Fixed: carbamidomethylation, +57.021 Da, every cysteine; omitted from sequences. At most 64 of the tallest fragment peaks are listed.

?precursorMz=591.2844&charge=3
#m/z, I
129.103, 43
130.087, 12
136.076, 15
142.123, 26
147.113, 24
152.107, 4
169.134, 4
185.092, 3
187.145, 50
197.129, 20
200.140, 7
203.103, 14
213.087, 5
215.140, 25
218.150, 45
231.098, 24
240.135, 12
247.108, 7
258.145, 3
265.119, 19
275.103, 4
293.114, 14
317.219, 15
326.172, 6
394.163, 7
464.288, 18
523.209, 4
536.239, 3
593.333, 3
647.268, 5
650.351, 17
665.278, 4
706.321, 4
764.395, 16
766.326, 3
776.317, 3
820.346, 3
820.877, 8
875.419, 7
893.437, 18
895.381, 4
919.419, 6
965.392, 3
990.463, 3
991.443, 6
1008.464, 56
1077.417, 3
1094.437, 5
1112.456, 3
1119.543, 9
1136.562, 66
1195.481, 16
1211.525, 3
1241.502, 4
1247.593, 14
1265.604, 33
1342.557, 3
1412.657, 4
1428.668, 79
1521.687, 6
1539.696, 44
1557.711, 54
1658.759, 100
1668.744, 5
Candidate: ITEYEKDENGEFVAK 99%
Chemical formula: C78H118N18O29
Theoretical neutral mass: 1770.8312 Da
Error: +0.1 ppm
Bond coverage: 13 of 14
From protein: DNA-directed RNA polymerase subunit beta' (rpoC, A0A7H8UAG5)
Position in protein: 552-566
Precursor neutral mass: 1770.831 Da
Stretches of unproven order: K6-D7
Peak labels: 129.103 [y1-H2O]; 130.087 [y1-NH3]; 136.076 [immonium Y]; 147.113 [y1]; 187.145 [a2]; 197.129 [b2-H2O]; 200.140 [y2-H2O]; 203.103 [internal TE-CO]; 213.087 [internal TE-H2O]; 215.140 [b2]; 218.150 [y2]; 231.098 [internal TE]; 240.135 [internal EK-H2O]; 258.145 [internal EK]; 265.119 [internal EY-CO]; 275.103 [internal EY-H2O]; 293.114 [internal EY]; 317.219 [y3]; 326.172 [b3-H2O]; 394.163 [internal TEY]; 464.288 [y4]; 523.209 [internal TEYE]; 536.239 [internal YEKD]; 593.333 [y5]; 650.351 [y6]; 706.321 [y12-NH3++]; 820.877 [y14-H2O++]; 893.437 [y8]; 1008.464 [b8]; 1119.543 [y10-NH3]; 1136.562 [y10]; 1247.593 [y11-H2O]; 1265.604 [y11]; 1428.668 [y12]; 1539.696 [y13-H2O]; 1557.711 [y13]; 1658.759 [y14]

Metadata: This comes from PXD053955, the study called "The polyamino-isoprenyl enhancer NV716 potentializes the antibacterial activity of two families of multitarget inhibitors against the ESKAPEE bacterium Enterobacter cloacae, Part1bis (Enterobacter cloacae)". The sample derives from Enterobacter cloacae. Sample details: strain: ATCC 23355; material: cell lysate; extract: streptavidin enrichment of click-labelled proteins. The digest was prepared with trypsin. The instrument was Q Exactive Plus. Charge deconvolution was applied to those fragments whose charge was readable.